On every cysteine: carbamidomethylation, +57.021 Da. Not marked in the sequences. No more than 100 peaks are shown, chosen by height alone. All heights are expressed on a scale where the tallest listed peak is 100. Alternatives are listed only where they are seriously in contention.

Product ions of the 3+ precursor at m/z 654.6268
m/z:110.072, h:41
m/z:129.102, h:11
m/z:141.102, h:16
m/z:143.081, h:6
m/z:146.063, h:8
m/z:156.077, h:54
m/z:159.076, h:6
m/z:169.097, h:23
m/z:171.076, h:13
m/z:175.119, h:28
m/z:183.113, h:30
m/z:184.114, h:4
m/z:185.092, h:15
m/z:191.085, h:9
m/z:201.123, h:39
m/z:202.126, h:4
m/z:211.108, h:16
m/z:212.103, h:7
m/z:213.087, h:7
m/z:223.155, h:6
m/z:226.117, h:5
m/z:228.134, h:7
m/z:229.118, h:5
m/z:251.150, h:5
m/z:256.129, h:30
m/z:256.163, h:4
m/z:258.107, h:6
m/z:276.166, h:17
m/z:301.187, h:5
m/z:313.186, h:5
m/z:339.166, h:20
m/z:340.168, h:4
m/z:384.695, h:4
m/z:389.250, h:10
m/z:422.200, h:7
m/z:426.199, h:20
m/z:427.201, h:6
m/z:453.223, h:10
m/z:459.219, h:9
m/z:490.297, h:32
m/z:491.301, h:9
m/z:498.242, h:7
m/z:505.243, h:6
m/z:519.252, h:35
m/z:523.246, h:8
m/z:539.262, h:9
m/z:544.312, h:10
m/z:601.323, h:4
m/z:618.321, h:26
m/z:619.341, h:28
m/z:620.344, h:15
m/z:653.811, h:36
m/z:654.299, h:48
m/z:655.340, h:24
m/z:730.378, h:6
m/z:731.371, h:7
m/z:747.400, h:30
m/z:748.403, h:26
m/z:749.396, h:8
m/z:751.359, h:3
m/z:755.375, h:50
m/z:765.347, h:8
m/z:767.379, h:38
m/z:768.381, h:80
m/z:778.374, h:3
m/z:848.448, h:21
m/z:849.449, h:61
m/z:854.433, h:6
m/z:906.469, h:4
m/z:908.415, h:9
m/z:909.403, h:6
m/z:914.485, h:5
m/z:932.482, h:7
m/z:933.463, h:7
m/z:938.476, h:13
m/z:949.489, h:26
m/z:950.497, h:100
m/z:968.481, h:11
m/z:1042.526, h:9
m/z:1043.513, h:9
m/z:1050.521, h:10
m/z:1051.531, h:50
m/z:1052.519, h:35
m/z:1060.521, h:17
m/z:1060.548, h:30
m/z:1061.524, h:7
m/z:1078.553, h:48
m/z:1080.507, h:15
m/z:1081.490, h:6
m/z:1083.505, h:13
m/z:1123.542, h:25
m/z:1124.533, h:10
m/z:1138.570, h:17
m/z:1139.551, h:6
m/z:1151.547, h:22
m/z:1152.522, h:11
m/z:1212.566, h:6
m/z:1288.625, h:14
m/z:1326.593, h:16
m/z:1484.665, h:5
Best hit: MSTGTSANEDNVHVSQER (confidence 99%)
Modifications: none
Molecular formula: C76H124N26O33S
Monoisotopic mass: 1960.8545 Da
Mass error: +2.1 ppm
Share of listed intensity explained: 20%
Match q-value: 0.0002
From protein: Nucleoprotein TPR (LOC412508, A0A7M7GU02)
Protein positions: 1508-1525
Observed mass: 1960.859 Da
Stretches of unproven order: M1-T5, S6-A7, S15-E17
Assigned peaks: y1 (175.119), y4 (519.252), y5 (618.321), y6 (755.375), y7 (854.433), y8 (968.481), y9 (1083.505), y10 (1212.566), y11 (1326.593), y13 (1484.665), y8-H2O (950.497), a2 (191.085), imm(H) (110.072)
Further peaks fit a co-eluting peptide: EVQTTQETITR/2 at m/z 653.34, with b2 (229.118), y2 (276.166), y3 (389.250), y4 (490.297), y5 (619.341), y6 (747.400), y7 (848.448), y8 (949.489)

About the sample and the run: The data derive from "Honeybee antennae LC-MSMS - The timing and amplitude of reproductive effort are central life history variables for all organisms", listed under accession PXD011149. Origin (species): Apis mellifera. Proteins were subjected to digestion with trypsin. Spectrometer: Q Exactive.